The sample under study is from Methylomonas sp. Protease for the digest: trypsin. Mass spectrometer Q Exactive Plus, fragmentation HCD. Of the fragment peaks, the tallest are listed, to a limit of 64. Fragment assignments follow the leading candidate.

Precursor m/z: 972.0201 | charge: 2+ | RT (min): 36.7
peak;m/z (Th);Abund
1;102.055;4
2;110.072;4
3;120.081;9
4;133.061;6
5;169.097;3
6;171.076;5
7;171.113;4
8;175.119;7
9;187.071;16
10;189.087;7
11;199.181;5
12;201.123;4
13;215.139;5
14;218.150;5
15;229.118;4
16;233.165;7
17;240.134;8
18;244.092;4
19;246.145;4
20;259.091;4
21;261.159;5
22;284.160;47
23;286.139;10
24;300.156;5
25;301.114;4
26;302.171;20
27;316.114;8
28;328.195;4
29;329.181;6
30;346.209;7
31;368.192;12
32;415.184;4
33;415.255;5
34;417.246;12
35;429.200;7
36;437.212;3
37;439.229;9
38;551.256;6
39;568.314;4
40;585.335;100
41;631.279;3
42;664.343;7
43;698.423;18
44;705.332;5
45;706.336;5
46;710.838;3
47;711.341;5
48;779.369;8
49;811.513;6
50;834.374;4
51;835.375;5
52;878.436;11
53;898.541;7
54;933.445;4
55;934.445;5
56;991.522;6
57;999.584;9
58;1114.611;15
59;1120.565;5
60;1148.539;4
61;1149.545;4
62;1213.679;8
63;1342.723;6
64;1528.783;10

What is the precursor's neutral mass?
1942.026 Da, found by subtracting 1.00728 from the m/z and multiplying the difference by 2.

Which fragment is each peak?
218.150 -> y2+, 346.209 -> y3+, 417.246 -> y4+, 585.335 -> y6+, 698.423 -> y7+, 898.541 -> y9+, 999.584 -> y10+, 1114.611 -> y11+, 1213.679 -> y12+, 1342.723 -> y13+, 1528.783 -> y15+, 189.087 -> b2+, 302.171 -> b3+, 415.255 -> b4+, 201.123 -> y2-NH3+, 328.195 -> y3-H2O+, 329.181 -> y3-NH3+, 568.314 -> y6-NH3+, 171.076 -> b2-H2O+, 284.160 -> b3-H2O+, 169.097 -> int. PA, 171.113 -> int. IG, 187.071 -> int. GE, 215.139 -> int. TI, 229.118 -> int. EV, 240.134 -> int. PAA, 259.091 -> int. EE, 300.156 -> int. IGE, 316.114 -> int. GEE, 368.192 -> int. PAAQ, 415.184 -> int. GEEV, 429.200 -> int. IGEE, 439.229 -> int. PAAQA, 102.055 -> immonium E

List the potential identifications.
STIIGEEVDTSLLPAAQAK (0.99)

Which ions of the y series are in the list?
y2, y3, y4, y6, y7, y9, y10, y11, y12, y13 and y15.

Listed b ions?
b2, b3 and b4.

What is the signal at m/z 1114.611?
At m/z 1114.611: y11+, corresponding to the last 11 residues (DTSLLPAAQAK), charge 1+.

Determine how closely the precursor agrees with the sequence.
The mass error is -0.1 ppm, as the calculated m/z is 972.0202.